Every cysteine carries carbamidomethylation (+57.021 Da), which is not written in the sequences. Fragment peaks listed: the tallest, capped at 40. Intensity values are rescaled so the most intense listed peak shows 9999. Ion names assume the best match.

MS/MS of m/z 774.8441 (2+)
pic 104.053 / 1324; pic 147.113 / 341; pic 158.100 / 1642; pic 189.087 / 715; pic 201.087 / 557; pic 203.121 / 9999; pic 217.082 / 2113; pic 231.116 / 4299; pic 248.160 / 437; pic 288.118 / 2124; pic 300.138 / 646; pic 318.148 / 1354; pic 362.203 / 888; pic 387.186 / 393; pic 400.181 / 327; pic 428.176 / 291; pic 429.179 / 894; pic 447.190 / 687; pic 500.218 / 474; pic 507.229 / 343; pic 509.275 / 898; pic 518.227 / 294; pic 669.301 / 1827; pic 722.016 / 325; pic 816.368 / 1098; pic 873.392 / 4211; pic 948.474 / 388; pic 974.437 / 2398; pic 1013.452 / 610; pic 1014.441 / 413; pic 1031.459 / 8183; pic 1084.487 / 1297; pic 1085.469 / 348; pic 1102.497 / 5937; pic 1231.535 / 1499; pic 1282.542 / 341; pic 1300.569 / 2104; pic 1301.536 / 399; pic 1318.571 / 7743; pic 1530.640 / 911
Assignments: {"147.113": "y(1) +K", "248.160": "y(2) +T", "362.203": "y(3) +N", "509.275": "y(4) +F", "669.301": "y(5) +C", "816.368": "y(6) +F", "873.392": "y(7) +G", "974.437": "y(8) +T", "1031.459": "y(9) +G", "1102.497": "y(10) +A", "1231.535": "y(11) +E", "1318.571": "y(12) +S", "231.116": "b(2) +MV", "318.148": "b(3) +S", "447.190": "b(4) +E", "518.227": "b(5) +A", "1301.536": "b(12)", "1013.452": "y(9)-H2O", "1014.441": "y(9)-NH3", "507.229": "y(9)-H2O^2", "1084.487": "y(10)-H2O", "1085.469": "y(10)-NH3", "1300.569": "y(12)-H2O", "300.138": "b(3)-H2O", "429.179": "b(4)-H2O", "500.218": "b(5)-H2O", "203.121": "a(2)", "189.087": "SE-CO internal", "201.087": "EA internal", "217.082": "SE internal", "288.118": "SEA internal", "387.186": "VSEA internal", "104.053": "imm. M"}
Top hit: MVSEAGTGFCFNTK
Posterior probability: 99%
Calculated monoisotopic mass: 1547.6749 Da
Bonds covered: 12 of 13
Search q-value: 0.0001
Precursor neutral mass: 1547.674 Da
Order taken from the database: M1-V2

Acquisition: Organism: Homo sapiens. Conditions of this sample: strain: HEK293; material: nuclear extract; extract: biotinylated RNA oligonucleotide pull-down. Protease used: trypsin. Instrument = Q Exactive. Charge deconvolution was applied to those fragments whose charge was readable.